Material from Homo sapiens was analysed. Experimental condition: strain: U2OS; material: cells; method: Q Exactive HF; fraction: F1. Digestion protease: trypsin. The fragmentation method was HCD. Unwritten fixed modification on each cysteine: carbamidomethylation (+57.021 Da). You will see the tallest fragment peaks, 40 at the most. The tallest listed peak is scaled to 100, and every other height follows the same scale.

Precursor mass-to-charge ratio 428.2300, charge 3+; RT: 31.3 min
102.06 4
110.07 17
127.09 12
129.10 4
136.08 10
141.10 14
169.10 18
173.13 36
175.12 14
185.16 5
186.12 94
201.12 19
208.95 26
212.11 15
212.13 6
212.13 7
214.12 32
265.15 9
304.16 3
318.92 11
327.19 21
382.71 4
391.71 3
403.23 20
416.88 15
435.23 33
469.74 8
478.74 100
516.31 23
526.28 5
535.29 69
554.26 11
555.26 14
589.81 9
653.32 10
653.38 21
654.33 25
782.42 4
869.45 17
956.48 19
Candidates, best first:
- NVISSEHIVER 0.99
Modifications: none
Matched intensity: 72%
Bonds covered: 9 of 10
From protein: Pro-neuregulin-1, membrane-bound isoform (NRG1, Q02297)
Residues: 316-326
Protein's organism: Homo sapiens
Fragment matches: Imm-E 102.06 | Imm-H 110.07 | IS-28 internal 173.13 | y1 175.12 | a2 186.12 | IS internal 201.12 | b2 214.12 | y2 304.16 | y5^2 327.19 | y6-18^2 382.71 | y6^2 391.71 | y3 403.23 | y7^2 435.23 | y8-18^2 469.74 | y8^2 478.74 | y4 516.31 | y9-18^2 526.28 | y9^2 535.29 | y5 653.38 | y6 782.42 | y7 869.45 | y8 956.48